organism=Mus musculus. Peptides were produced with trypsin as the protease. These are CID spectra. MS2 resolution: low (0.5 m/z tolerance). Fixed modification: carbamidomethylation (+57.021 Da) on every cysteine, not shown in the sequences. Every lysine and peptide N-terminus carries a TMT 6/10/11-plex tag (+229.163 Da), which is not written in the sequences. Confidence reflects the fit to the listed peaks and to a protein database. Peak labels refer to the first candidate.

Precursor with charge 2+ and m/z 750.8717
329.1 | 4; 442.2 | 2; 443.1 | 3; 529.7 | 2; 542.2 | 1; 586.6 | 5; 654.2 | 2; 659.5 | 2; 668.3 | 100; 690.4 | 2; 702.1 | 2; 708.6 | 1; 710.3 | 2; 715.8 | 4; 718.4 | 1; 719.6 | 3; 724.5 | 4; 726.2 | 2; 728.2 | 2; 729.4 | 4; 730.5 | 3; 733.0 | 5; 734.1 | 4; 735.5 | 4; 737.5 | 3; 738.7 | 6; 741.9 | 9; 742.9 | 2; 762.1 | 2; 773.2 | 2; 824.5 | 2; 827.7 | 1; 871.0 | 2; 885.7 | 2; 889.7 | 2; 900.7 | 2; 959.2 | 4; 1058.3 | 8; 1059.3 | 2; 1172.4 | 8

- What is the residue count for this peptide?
  Peptide length = 10 residues.

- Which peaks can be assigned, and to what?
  {"b2": 442.2, "y3": 443.1, "y4": 542.2, "y5-NH3": 654.2, "p-H2O^2": 741.9, "b7": 1058.3, "y9": 1172.4}

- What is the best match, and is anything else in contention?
  - VLNCNEVNYF - 99%

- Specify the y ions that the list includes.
  y3, y4 and y9.

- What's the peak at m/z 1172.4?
  You are looking at y9 at m/z 1172.4, which corresponds to the last 9 residues (LNCNEVNYF), charge 1+.

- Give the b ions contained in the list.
  b2 and b7.